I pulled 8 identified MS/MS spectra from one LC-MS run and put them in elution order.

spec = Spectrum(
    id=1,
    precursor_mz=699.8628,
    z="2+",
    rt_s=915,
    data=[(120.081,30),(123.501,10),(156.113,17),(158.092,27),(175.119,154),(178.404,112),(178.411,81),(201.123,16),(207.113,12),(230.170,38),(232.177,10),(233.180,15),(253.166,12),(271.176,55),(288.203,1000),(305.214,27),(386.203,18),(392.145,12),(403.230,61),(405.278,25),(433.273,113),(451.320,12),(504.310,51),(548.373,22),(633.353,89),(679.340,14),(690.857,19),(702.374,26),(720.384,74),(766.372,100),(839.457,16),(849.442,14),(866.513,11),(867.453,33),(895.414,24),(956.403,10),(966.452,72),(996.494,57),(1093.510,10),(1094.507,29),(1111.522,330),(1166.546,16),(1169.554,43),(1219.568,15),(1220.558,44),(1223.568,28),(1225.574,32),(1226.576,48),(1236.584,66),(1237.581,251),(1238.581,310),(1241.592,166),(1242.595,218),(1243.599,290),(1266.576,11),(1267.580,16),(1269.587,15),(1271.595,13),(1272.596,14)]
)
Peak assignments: 175.119 (y1 +R) | 288.203 (y2 +L) | 403.230 (y3 +D) | 679.340 (y5 +FE) | 766.372 (y6 +S) | 895.414 (y7 +E) | 966.452 (y8 +A) | 433.273 (b1 +[TMTpro]-Q) | 504.310 (b2 +A) | 633.353 (b3 +E) | 720.384 (b4 +S) | 867.453 (b5 +F) | 996.494 (b6 +E) | 1111.522 (b7 +D) | 158.092 (y1-NH3) | 271.176 (y2-NH3) | 386.203 (y3-NH3) | 702.374 (b4-H2O) | 849.442 (b5-H2O) | 1093.510 (b7-H2O) | 405.278 (a1) | 839.457 (a5) | 690.857 (precursor-H2O++) | 392.145 (int(FED)) | 120.081 (immonium F) | 305.214 (cleaved tag)
Best hit: [TMTpro]-QAESFEDLR
Certainty: secure

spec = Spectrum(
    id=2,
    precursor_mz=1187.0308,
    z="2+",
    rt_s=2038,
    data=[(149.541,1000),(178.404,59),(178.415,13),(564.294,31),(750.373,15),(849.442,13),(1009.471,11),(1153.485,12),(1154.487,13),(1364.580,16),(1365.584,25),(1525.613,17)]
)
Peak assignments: 1153.485 (y10) | 1364.580 (y12 +PN) | 564.294 (b3 +[TMTpro]-SGD) | 750.373 (b4 +W) | 849.442 (b5 +V) | 1009.471 (b6 +C[Carbamidomethyl]) | 1154.487 (y10 isotope) | 1365.584 (y12 isotope)
Best hit: [TMTpro]-SGDWVC[Carbamidomethyl]PNPSC[Carbamidomethyl]GNMNFAR
Certainty: probable

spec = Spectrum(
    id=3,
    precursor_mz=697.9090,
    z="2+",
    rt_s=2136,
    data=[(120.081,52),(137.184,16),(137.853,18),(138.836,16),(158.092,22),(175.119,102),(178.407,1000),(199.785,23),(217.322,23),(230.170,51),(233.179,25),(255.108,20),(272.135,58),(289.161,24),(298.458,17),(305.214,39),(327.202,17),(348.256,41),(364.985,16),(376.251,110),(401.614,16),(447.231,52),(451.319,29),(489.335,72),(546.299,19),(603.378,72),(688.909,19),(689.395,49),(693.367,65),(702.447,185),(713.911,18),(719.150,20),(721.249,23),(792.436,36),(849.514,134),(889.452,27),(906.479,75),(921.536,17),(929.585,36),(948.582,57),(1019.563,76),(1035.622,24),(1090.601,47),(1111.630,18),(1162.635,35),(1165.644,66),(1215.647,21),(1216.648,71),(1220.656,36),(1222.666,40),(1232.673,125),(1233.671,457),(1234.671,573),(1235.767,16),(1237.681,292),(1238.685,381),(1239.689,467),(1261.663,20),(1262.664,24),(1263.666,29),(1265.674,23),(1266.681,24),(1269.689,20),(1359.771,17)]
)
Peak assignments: 175.119 (y1 +R) | 289.161 (y2 +N) | 447.231 (y4 +SA) | 546.299 (y5 +V) | 693.367 (y6 +F) | 792.436 (y7 +V) | 906.479 (y8 +N) | 1019.563 (y9 +I) | 376.251 (b1 +[TMTpro]-A) | 489.335 (b2 +I) | 603.378 (b3 +N) | 702.447 (b4 +V) | 849.514 (b5 +F) | 948.582 (b6 +V) | 1035.622 (b7 +S) | 158.092 (y1-NH3) | 272.135 (y2-NH3) | 889.452 (y8-NH3) | 348.256 (a1) | 689.395 (precursor-NH3++) | 327.202 (int(INV)) | 120.081 (immonium F) | 305.214 (cleaved tag)
Best hit: [TMTpro]-AINVFVSANR
Certainty: secure

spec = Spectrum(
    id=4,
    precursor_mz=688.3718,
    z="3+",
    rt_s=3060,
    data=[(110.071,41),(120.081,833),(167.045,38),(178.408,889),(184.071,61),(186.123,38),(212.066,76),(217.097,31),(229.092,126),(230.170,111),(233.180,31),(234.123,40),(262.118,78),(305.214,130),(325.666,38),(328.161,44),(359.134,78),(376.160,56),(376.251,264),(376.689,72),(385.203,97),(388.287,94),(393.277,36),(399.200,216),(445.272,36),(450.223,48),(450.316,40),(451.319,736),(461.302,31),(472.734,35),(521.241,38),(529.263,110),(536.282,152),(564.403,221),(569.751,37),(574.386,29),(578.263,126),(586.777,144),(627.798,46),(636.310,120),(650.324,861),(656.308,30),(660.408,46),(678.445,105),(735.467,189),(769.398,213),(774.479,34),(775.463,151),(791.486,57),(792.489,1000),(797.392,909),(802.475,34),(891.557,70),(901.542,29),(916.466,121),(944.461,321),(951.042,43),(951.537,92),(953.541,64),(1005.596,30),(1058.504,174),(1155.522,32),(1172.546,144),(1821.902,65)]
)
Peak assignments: 451.319 (y1 +K[TMTpro]) | 564.403 (y2 +L) | 678.445 (y3 +N) | 735.467 (y4 +G) | 792.489 (y5 +G) | 891.557 (y6 +V) | 1005.596 (y7 +N) | 376.251 (b1 +[TMTpro]-A) | 536.282 (b2 +C[Carbamidomethyl]) | 650.324 (b3 +N) | 797.392 (b4 +F) | 944.461 (b5 +F) | 1058.504 (b6 +N) | 1172.546 (b7 +N) | 775.463 (y5-NH3) | 1155.522 (b7-NH3) | 769.398 (a4) | 916.466 (a5) | 229.092 (int(NN)) | 234.123 (int(NF-CO)) | 262.118 (int(NF)) | 328.161 (int(NNV)) | 376.160 (int(FNN)) | 120.081 (immonium F) | 305.214 (cleaved tag)
Best hit: [TMTpro]-AC[Carbamidomethyl]NFFNNVGGNLK[TMTpro]
Certainty: secure

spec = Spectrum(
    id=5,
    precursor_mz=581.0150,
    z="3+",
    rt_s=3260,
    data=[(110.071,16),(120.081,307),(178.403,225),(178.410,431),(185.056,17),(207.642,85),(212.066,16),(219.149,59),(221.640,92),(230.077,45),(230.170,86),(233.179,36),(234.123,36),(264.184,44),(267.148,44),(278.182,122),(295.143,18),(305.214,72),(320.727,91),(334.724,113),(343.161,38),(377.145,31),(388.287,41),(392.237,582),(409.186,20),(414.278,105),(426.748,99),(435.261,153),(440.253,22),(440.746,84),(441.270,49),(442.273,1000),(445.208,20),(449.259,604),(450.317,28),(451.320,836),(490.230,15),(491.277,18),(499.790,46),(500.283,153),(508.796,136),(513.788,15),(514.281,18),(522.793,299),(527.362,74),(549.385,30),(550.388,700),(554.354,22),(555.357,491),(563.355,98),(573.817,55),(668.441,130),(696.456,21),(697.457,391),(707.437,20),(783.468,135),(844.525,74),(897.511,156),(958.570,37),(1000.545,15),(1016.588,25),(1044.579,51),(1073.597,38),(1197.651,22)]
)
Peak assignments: 451.320 (y1 +K[TMTpro]) | 550.388 (y2 +V) | 697.457 (y3 +F) | 844.525 (y4 +F) | 958.570 (y5 +N) | 1073.597 (y6 +D) | 442.273 (b1 +[TMTpro]-H) | 221.640 (b1++) | 555.357 (b2 +I) | 278.182 (b2++) | 668.441 (b3 +I) | 334.724 (b3++) | 783.468 (b4 +D) | 392.237 (b4++) | 897.511 (b5 +N) | 449.259 (b5++) | 1044.579 (b6 +F) | 522.793 (b6++) | 440.253 (b5-H2O++) | 440.746 (b5-NH3++) | 513.788 (b6-H2O++) | 514.281 (b6-NH3++) | 414.278 (a1) | 527.362 (a2) | 1016.588 (a6) | 230.077 (int(DN)) | 267.148 (int(FF-CO)) | 295.143 (int(FF)) | 343.161 (int(IDN)) | 377.145 (int(DNF)) | 409.186 (int(NFF)) | 490.230 (int(IDNF)) | 110.071 (immonium H) | 120.081 (immonium F) | 305.214 (cleaved tag)
Best hit: [TMTpro]-HIIDNFFVK[TMTpro]
Certainty: secure

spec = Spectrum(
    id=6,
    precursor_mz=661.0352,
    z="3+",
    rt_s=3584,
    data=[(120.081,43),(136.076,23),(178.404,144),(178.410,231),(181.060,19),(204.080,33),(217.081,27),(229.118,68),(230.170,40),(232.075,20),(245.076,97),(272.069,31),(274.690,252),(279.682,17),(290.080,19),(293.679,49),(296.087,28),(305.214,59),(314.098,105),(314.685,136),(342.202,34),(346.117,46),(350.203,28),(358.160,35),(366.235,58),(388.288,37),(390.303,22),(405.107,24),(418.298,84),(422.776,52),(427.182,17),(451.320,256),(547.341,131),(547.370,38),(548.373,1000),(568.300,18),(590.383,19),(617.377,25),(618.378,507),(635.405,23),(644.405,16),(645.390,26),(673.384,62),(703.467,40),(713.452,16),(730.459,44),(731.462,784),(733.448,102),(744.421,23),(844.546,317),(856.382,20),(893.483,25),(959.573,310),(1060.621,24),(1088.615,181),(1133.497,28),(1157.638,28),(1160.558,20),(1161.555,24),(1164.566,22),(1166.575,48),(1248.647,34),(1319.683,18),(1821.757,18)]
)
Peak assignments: 451.320 (y1 +K[TMTpro]) | 548.373 (y2 +P) | 274.690 (y2++) | 733.448 (y4 +AN) | 893.483 (y5 +C[Carbamidomethyl]) | 418.298 (b1 +[TMTpro]-L) | 547.341 (b2 +E) | 618.378 (b3 +A) | 731.462 (b4 +L) | 844.546 (b5 +L) | 959.573 (b6 +D) | 1088.615 (b7 +E) | 1248.647 (b8 +C[Carbamidomethyl]) | 1319.683 (b9 +A) | 644.405 (y3-H2O) | 645.390 (y3-NH3) | 713.452 (b4-H2O) | 390.303 (a1) | 590.383 (a3) | 703.467 (a4) | 1060.621 (a7) | 204.080 (int(C[Carbamidomethyl]A-CO)) | 217.081 (int(DE-CO)) | 229.118 (int(LD)) | 232.075 (int(C[Carbamidomethyl]A)) | 245.076 (int(DE)) | 272.069 (int(EC[Carbamidomethyl]-H2O)) | 290.080 (int(EC[Carbamidomethyl])) | 342.202 (int(LLD)) | 346.117 (int(C[Carbamidomethyl]AN)) | 358.160 (int(LDE)) | 405.107 (int(DEC[Carbamidomethyl])) | 305.214 (cleaved tag)
Best hit: [TMTpro]-LEALLDEC[Carbamidomethyl]ANPK[TMTpro]
Certainty: secure

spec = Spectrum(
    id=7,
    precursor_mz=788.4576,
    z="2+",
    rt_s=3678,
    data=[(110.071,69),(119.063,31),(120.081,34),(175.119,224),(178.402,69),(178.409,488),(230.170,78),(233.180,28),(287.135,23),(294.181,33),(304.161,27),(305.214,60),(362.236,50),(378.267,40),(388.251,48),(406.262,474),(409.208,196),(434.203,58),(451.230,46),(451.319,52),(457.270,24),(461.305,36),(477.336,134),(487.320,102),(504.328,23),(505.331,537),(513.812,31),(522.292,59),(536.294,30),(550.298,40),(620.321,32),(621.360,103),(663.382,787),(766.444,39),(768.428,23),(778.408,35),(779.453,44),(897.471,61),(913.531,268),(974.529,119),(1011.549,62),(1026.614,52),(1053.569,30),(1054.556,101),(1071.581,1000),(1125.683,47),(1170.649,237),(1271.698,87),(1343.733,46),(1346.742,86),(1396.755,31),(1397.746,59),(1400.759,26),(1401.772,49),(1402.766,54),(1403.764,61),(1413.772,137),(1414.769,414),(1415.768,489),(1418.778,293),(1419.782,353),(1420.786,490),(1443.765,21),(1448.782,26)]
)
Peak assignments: 175.119 (y1 +R) | 304.161 (y2 +E) | 451.230 (y3 +F) | 550.298 (y4 +V) | 663.382 (y5 +I) | 778.408 (y6 +D) | 974.529 (y8 +PV) | 1071.581 (y9 +P) | 536.294 (y9++) | 1170.649 (y10 +V) | 406.262 (b1 +[TMTpro]-T) | 505.331 (b2 +V) | 913.531 (b6) | 1026.614 (b7 +I) | 1125.683 (b8 +V) | 287.135 (y2-NH3) | 434.203 (y3-NH3) | 1053.569 (y9-H2O) | 1054.556 (y9-NH3) | 487.320 (b2-H2O) | 378.267 (a1) | 477.336 (a2) | 779.453 (precursor-H2O++) | 294.181 (int(VPP)) | 409.208 (int(PPVD)) | 522.292 (int(PPVDI)) | 621.360 (int(PPVDIV)) | 120.081 (immonium F) | 305.214 (cleaved tag)
Best hit: [TMTpro]-TVPPVDIVFER
Certainty: secure

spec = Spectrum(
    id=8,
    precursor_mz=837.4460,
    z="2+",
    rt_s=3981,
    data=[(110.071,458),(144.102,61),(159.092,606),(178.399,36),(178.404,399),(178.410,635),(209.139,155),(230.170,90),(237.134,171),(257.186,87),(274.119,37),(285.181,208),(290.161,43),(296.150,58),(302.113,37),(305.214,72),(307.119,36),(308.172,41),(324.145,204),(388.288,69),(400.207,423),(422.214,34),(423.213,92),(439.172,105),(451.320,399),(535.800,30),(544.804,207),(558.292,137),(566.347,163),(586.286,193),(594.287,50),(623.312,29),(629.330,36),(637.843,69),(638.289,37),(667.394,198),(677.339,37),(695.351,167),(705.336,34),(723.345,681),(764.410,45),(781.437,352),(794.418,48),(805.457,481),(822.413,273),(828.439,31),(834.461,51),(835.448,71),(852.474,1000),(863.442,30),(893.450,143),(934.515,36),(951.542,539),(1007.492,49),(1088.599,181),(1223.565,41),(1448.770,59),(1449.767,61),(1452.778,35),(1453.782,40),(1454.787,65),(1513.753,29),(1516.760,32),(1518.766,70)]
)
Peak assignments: 451.320 (y1 +K[TMTpro]) | 566.347 (y2 +D) | 667.394 (y3 +T) | 1007.492 (b7) | 1223.565 (b9 +TD) | 893.450 (y5-H2O) | 828.439 (precursor-H2O++) | 305.214 (cleaved tag)
Best hit: [TMTpro]-SSLGNDETDK[TMTpro]
Certainty: probable

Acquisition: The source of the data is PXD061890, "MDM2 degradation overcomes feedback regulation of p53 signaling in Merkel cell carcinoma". Sample species: Homo sapiens. Protease for the digest: trypsin. Instrument: Orbitrap Fusion Lumos, HCD.